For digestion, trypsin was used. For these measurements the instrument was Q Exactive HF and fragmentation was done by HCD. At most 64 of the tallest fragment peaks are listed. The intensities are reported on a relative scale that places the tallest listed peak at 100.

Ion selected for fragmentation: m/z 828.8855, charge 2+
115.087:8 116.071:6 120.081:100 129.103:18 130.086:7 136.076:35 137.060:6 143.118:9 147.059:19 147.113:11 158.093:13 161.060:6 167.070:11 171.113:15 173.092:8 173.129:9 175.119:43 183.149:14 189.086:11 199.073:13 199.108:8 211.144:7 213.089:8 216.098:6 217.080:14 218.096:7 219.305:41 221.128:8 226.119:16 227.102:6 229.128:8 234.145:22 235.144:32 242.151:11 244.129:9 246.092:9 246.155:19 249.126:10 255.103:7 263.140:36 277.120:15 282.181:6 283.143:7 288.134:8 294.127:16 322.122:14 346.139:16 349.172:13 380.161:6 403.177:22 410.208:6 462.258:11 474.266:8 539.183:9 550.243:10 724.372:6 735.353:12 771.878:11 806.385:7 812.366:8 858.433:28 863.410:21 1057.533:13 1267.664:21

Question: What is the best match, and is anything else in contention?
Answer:
1. DTFETSIGAGSELDSK 0.99

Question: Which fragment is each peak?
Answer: 120.081 is immonium F, 129.103 is y1-18, 130.086 is y1-17, 147.113 is y1, 189.086 is a2, 199.073 is b2-18, 216.098 is int. AGS, 217.080 is b2, 234.145 is y2, 242.151 is int. IGA, 346.139 is b3-18, 349.172 is y3, 462.258 is y4, 735.353 is y7, 806.385 is y8, 863.410 is y9

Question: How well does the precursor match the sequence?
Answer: m/z (calc) = 828.8836; error = +2.3 ppm.